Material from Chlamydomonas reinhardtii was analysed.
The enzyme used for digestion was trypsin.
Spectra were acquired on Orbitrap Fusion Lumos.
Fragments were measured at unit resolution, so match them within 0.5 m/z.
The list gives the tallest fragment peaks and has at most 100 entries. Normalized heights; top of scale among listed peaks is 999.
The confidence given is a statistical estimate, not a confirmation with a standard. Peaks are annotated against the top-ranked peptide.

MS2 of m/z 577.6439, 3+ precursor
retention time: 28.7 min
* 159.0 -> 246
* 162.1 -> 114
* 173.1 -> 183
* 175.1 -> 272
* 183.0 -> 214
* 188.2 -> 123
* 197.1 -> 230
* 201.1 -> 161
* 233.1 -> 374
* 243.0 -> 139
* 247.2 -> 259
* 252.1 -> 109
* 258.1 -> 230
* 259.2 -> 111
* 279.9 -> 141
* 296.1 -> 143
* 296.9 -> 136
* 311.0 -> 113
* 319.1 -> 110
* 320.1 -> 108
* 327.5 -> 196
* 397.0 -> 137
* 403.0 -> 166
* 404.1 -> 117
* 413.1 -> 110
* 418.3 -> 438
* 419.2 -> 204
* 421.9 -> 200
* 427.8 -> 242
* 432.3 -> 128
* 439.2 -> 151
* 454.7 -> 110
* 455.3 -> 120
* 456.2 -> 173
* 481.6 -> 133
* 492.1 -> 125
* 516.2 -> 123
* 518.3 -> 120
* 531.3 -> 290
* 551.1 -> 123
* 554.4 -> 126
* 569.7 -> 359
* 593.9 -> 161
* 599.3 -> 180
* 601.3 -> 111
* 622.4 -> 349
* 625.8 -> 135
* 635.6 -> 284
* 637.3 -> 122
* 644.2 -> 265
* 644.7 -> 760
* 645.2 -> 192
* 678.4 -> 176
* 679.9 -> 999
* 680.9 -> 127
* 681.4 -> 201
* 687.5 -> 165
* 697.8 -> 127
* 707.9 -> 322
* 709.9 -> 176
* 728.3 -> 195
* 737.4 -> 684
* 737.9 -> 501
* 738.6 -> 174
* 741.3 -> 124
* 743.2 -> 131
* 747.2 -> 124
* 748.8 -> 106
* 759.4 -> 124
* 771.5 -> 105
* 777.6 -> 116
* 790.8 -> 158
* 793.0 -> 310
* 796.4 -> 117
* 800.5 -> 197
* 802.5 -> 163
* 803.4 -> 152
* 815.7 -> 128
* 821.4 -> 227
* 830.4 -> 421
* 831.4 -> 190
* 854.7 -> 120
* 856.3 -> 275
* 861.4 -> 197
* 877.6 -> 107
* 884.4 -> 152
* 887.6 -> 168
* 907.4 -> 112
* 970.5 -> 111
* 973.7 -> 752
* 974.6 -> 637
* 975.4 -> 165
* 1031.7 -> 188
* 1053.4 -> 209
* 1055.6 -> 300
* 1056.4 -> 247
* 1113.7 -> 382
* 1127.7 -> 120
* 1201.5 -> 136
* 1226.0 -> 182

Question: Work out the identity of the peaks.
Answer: y1 = 175.1; y3 = 319.1; y4 = 418.3; y5 = 531.3; y6 = 678.4; y7 = 777.6; y9 = 973.7; y11++ = 593.9; y12++ = 644.7; y13++ = 679.9; y14++ = 737.4; y16++ = 830.4; b3 = 258.1; b11 = 1053.4

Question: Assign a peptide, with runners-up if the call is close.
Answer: AGEDATGRPVVFIVSGR (firm)

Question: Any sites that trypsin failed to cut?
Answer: No, none.

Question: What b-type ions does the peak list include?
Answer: b3 and b11.

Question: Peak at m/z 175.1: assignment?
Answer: m/z 175.1 is assigned as y1, that is, the last residue (R), charge 1+.